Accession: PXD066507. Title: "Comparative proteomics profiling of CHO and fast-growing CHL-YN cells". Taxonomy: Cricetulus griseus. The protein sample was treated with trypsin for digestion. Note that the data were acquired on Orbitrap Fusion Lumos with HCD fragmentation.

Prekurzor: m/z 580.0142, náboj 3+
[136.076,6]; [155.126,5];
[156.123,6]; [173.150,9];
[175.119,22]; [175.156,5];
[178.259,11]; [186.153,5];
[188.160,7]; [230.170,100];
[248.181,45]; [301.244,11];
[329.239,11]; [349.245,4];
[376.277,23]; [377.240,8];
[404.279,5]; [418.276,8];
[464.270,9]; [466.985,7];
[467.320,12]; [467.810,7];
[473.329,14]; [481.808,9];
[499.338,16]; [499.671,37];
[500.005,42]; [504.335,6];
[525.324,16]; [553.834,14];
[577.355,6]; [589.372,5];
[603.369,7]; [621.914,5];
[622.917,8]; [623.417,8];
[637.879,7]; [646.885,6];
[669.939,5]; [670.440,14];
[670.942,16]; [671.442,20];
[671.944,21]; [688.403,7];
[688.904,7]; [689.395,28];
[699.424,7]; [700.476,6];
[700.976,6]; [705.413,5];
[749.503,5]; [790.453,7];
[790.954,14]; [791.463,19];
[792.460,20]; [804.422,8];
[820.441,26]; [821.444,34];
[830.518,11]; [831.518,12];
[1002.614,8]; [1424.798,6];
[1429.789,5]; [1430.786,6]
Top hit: [TMT6plex]-TK[TMT6plex]FVDGVSTVAR
How sure: 0.99
Runners-up: nothing close
Chemical formula: C72[13C]8H134N18[15N]2O22
Calculated monoisotopic mass: 1737.0191 Da
Precursor error: +1.0 ppm
Matched intensity: 28%
Bond coverage: 7 of 11
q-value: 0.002
Precursor neutral mass: 1737.021 Da
Peak annotations: whole tag at 230.170, y7 at 689.395, y1 at 175.119, b5^2 at 525.324, b6^2 at 553.834, y8 at 804.422, b3^2 at 418.276, b9-H2O^2 13C at 688.904, b8-H2O^2 at 637.879, b4^2 at 467.810, b9-H2O^2 at 688.403, b7^2 at 603.369, b8^2 at 646.885